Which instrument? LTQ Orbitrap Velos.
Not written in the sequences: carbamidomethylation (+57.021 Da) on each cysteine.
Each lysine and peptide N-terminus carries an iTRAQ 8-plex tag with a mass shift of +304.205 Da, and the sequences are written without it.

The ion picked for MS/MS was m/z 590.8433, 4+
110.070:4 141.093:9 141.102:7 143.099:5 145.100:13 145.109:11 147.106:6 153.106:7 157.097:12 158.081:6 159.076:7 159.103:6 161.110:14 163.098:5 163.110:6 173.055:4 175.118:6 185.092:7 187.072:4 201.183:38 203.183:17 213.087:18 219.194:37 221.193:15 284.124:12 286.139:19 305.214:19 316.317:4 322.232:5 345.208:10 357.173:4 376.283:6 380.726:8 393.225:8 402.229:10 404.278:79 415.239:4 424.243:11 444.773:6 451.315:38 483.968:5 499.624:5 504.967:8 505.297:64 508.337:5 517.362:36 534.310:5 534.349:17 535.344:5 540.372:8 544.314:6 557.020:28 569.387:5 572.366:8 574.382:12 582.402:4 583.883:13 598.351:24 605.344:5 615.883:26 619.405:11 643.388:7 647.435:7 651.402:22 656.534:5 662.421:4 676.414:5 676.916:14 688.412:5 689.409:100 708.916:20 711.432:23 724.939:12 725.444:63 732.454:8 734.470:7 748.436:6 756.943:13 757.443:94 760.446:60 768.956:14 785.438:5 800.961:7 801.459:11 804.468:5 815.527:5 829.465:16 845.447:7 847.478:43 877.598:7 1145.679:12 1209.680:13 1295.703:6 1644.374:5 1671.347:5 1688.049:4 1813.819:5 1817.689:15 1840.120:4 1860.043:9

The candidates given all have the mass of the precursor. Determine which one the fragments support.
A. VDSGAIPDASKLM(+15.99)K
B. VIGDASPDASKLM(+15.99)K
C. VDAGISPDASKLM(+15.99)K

The answer is VIGDASPDASKLM(+15.99)K, option B. Ion types: b and y; matched: 11 for A, 17 for B and 14 for C.

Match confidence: 99%
Assignments:
y1 451.315
y2 598.351
y3 711.432
y4 2+ 572.366
y5 2+ 615.883
y6 2+ 651.402
y7 2+ 708.916
y8 2+ 757.443
y8 3+ 505.297
y9 2+ 800.961
y9 3+ 534.310
b1 404.278
b2 517.362
b3 574.382
b4 689.409
b5 760.446
b6 847.478
y2-CH4SO 534.349
y3-CH4SO 647.435
y4-CH4SO 2+ 540.372
y5-CH4SO 2+ 583.883
y6-CH4SO 2+ 619.405
y7-CH4SO 2+ 676.916
y8-CH4SO 2+ 725.444
y8-H2O 2+ 748.436
y9-CH4SO 2+ 768.956
b6-H2O 829.465
a1 376.283
a5 732.454
internal SP-CO 157.097
internal AS 159.076
internal GD 173.055
internal SP 185.092
internal DA 187.072
internal PD 213.087
internal PDA 284.124
internal IGD 286.139
internal IGDA 357.173
whole tag 305.214
y2-CH4SO isotope 535.344
y9 2+ isotope 801.459